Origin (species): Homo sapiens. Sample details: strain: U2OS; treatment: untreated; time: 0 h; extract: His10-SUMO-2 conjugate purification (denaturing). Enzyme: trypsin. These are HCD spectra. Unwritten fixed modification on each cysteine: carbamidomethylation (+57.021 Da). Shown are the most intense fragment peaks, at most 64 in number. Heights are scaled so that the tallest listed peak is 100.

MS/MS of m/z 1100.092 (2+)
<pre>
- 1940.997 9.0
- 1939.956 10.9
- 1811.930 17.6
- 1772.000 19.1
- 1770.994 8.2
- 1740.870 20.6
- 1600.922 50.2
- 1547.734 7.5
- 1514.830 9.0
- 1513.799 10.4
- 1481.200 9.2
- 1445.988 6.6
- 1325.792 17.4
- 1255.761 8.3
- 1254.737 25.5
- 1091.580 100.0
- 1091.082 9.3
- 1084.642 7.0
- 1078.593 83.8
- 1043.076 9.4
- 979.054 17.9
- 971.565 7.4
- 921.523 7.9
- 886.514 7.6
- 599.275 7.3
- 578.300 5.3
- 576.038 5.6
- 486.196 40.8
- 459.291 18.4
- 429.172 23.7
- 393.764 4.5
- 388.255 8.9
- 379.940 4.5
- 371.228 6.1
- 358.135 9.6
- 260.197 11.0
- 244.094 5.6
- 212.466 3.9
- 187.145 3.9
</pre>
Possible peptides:
#1 (carb)-AENAGLSSTAGLLREQVAQLK | 99%
Modifications: carbamylation on the N-terminus
Calculated monoisotopic mass: 2198.1655 Da
Intensity explained: 66%
Cleavages seen: 13 of 20
Organism: Homo sapiens
Observed mass: 2198.169 Da
Interpreted peaks:
260.197 y2 +LK
388.255 y3 +Q
459.291 y4 +A
971.565 y8
1084.642 y9 +L
1254.737 y11 +GL
1325.792 y12 +A
1600.922 y15 +SST
1770.994 y17 +GL
921.523 y18^2 +A
1043.076 y20^2 +EN
244.094 b2 +(carb)-AE
358.135 b3 +N
429.172 b4 +A
486.196 b5 +G
599.275 b6 +L
1740.870 b17
1811.930 b18 +A
1939.956 b19 +Q
371.228 y3-NH3
1091.082 parent-H2O^2
1091.580 parent-NH3^2